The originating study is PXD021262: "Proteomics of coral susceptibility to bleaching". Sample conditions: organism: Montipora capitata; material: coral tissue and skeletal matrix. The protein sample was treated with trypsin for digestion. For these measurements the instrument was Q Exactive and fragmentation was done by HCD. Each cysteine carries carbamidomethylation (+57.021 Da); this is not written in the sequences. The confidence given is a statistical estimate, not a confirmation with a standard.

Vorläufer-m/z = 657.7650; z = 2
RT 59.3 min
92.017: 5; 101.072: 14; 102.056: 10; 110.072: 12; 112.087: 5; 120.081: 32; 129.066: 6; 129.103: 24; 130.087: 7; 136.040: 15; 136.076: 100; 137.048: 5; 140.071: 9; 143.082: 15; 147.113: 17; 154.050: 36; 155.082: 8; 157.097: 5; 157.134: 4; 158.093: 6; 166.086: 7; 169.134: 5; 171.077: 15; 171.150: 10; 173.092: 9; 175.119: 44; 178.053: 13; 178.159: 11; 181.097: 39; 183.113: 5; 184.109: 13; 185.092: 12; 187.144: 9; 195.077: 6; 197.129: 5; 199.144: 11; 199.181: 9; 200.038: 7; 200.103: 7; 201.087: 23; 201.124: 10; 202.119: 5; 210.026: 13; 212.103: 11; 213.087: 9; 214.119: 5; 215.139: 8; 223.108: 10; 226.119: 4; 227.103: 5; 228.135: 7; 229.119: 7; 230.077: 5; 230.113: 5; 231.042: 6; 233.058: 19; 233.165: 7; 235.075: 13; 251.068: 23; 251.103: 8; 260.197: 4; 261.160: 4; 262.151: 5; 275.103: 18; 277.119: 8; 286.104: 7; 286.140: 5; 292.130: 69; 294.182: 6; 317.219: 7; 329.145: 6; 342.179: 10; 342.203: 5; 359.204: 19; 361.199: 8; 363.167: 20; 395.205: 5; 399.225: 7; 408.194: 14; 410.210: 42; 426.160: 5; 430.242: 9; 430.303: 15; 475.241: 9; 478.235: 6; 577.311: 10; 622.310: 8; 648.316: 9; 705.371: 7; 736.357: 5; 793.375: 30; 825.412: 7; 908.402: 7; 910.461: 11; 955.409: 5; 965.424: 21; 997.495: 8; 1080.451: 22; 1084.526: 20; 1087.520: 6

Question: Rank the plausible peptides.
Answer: SM[Oxidation]DGDGNFNWR 99%

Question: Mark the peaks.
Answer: y1 = 175.119, imm. F = 120.081, y6 = 793.375, y9 = 1080.451, y8 = 965.424, b2-CH4SO = 171.077, b2 = 235.075, y3 = 475.241, y4 = 622.310, y2 = 361.199, b3-CH4SO = 286.104, y7 = 908.402, y1-NH3 = 158.093, y5 = 736.357, imm. R-NH3 = 112.087

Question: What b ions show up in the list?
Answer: b2.

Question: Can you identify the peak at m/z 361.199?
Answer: Ion y2 is the peak at m/z 361.199: the last 2 residues (WR), charge 1+.

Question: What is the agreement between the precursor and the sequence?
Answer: With a calculated m/z of 657.7620, the error comes to +4.5 ppm.

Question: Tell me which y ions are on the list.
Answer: y1, y2, y3, y4, y5, y6, y7, y8 and y9.